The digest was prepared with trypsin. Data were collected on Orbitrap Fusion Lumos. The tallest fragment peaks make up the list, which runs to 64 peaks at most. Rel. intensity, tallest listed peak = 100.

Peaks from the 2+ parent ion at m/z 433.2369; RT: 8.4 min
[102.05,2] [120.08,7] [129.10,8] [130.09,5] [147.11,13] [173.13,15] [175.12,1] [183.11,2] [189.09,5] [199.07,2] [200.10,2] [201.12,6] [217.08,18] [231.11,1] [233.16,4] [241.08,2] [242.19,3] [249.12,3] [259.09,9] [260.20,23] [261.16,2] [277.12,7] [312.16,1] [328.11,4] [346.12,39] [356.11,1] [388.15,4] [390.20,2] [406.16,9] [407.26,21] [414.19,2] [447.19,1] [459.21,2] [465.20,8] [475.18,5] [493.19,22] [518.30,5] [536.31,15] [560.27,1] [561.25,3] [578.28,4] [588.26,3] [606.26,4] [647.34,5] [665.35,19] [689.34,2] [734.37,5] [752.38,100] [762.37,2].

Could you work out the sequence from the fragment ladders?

Precursor m/z 433.2369, charge 2+, neutral mass 864.459 Da.

y series read C-terminus first; origin at water plus a proton (19.018):
y1 147.11: +128.09 = K
y2 260.20: +113.09 = L/I
y3 407.26: +147.06 = F
y4 536.31: +129.05 = E
y5 665.35: +129.04 = E
y6 752.38: +87.03 = S
Final y -> MH+: 113.09 = L/I

Starting from a proton (1.007), the b series reads from the N-terminus:
b2 201.12: +200.11 = a gap that fits L/I + S, or T + V (order open)
b4 459.21: +258.09 = maybe E + E
What remains between the final b ion and the whole peptide (MH+, less water)? 388.25 = residues left unassigned

The peptide assignment is ISEEFLK, for which the calculated mass is 864.459 Da. The masses do not tell L from I, so that choice is not read from the ladders.

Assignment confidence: secure, 99%
Peak assignments:
102.05: immonium E
120.08: immonium F
129.10: y1-H2O
130.09: y1-NH3
147.11: y1
173.13: a2
183.11: b2-H2O
189.09: int. SE-CO
199.07: int. SE-H2O
201.12: b2
217.08: int. SE
233.16: int. FL-CO
241.08: int. EE-H2O
242.19: y2-H2O
249.12: int. EF-CO
259.09: int. EE
260.20: y2
261.16: int. FL
277.12: int. EF
312.16: b3-H2O
328.11: int. SEE-H2O
346.12: int. SEE
388.15: int. EEF-H2O
390.20: int. EFL
406.16: int. EEF
407.26: y3
459.21: b4
493.19: int. SEEF
518.30: y4-H2O
536.31: y4
588.26: b5-H2O
647.34: y5-H2O
665.35: y5
734.37: y6-H2O
752.38: y6